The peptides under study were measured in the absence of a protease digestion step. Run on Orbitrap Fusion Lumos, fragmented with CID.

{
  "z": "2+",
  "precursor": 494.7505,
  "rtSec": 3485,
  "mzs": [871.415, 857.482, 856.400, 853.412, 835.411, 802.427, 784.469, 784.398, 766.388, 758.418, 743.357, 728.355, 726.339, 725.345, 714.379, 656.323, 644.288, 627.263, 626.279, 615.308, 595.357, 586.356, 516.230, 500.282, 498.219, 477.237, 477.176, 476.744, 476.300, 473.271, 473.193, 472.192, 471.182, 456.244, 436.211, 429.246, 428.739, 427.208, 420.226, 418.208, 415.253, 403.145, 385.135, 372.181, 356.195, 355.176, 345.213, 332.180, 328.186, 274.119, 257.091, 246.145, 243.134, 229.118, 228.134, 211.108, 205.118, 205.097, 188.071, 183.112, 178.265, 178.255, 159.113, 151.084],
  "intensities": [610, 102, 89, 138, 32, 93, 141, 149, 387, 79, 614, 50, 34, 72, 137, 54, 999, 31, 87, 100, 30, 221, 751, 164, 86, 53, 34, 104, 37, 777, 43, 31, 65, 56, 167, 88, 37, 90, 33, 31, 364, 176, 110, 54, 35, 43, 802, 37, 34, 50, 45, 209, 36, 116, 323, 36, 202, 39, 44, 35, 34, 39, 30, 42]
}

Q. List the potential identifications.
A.
  DASEIQVQV (99%)

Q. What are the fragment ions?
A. 644.29 b6 | 345.21 y3 | 473.27 y4 | 516.23 b5 | 743.36 b7 | 871.42 b8 | 228.13 y2-H2O | 586.36 y5 | 246.15 y2 | 403.15 b4 | 853.41 b8-H2O | 229.12 y2-NH3 | 385.14 b4-H2O | 802.43 y7 | 626.28 b6-H2O | 498.22 b5-H2O | 725.35 b7-H2O | 456.24 y4-NH3 | 243.13 internal EI | 356.20 internal QVQ | 328.19 y3-NH3 | 627.26 b6-NH3

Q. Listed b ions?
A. b4, b5, b6, b7 and b8.

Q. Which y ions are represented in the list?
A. y2, y3, y4, y5 and y7.

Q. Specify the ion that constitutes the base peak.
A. Peak m/z 644.288 -> b6: the first 6 residues (DASEIQ), charge 1+.